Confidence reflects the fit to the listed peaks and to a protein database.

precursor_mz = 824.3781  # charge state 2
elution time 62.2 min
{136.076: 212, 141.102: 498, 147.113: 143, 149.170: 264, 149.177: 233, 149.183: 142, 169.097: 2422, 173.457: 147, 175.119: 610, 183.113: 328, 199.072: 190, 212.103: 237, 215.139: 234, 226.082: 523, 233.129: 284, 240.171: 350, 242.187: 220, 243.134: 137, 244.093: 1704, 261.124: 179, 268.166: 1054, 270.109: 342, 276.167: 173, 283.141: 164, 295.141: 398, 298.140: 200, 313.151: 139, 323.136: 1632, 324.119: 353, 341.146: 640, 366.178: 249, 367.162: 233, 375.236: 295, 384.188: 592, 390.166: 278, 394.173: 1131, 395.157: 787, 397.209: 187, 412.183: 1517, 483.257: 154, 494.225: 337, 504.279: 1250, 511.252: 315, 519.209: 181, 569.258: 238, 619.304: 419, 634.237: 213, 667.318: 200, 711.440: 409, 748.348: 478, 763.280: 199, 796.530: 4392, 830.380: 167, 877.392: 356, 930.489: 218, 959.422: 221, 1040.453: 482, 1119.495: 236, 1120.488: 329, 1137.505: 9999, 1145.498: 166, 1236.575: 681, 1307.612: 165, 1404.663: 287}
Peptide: ENPAVPYEEDEVTR, probability 99%
Modifications: none | Chemical formula: C70H106N18O28 | Backbone bonds with an ion: 12 of 13 | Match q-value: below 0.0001 | Protein's organism: Fusobacterium nucleatum | Neutral mass: 1646.742 Da | Order not shown by the fragments: E1-N2
Peak annotations:
y9+: 1137.505
internal PA: 169.097
b2+: 244.093
b3-H2O+: 323.136
b4+: 412.183
y4+: 504.279
b4-H2O+: 394.173
internal PAV: 268.166
b4-NH3+: 395.157
y10+: 1236.575
b3+: 341.146
y1+: 175.119
a4+: 384.188
b2-H2O+: 226.082
internal PA-CO: 141.102
y8+: 1040.453
y6+: 748.348
y5+: 619.304
y7+: 877.392
b3-NH3+: 324.119
b5-NH3+: 494.225
y9-NH3+: 1120.488
b5+: 511.252
y3+: 375.236
y12+: 1404.663
internal PY-CO: 233.129
internal PYE: 390.166
y9++: 569.258
internal NP: 212.103
y9-H2O+: 1119.495
internal PYEED: 634.237
imm Y: 136.076
internal PYEEDE: 763.280
internal PYEE: 519.209
internal PY: 261.124
y2+: 276.167
y11+: 1307.612
internal NPA: 283.141
a5+: 483.257
a3+: 313.151

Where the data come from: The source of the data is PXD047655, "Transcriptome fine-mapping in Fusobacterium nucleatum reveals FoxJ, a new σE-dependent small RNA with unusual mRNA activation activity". The material is from Fusobacterium nucleatum subsp. nucleatum ATCC 23726. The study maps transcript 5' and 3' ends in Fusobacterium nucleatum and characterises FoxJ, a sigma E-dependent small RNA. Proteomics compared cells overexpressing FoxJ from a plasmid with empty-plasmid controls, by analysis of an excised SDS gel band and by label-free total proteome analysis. Conditions of this sample: strain: ATCC 23726; material: cells; genome: NZ_CP028109.1. Digest: trypsin. MS instrument: Orbitrap Fusion | fragmentation: HCD.